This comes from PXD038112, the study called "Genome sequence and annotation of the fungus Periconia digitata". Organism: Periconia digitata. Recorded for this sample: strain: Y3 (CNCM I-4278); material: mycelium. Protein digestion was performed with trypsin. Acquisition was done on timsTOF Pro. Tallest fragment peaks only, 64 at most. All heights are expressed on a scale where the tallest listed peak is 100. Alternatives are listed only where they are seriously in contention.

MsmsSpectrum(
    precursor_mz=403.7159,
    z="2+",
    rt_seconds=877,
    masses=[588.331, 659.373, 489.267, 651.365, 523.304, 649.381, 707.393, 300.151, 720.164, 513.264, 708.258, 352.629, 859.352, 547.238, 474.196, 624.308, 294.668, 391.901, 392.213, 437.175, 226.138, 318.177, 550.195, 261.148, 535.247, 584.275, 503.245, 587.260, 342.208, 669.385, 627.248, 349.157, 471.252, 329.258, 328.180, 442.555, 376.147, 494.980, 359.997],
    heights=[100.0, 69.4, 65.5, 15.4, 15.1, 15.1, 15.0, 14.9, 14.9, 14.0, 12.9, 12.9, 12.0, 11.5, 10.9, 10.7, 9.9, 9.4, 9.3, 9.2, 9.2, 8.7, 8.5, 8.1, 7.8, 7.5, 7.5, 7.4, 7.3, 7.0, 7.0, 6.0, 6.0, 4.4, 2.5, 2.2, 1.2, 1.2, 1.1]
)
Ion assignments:
- 489.267: y(4)
- 588.331: y(5)
- 294.668: y(5)^2
- 659.373: y(6)
- 318.177: b(3)
- 471.252: y(4)-H2O
- 300.151: int. AVE
Leading candidate: FAVEVNK
Confidence: 0.75
Lower-ranked matches: something unlisted [0.25]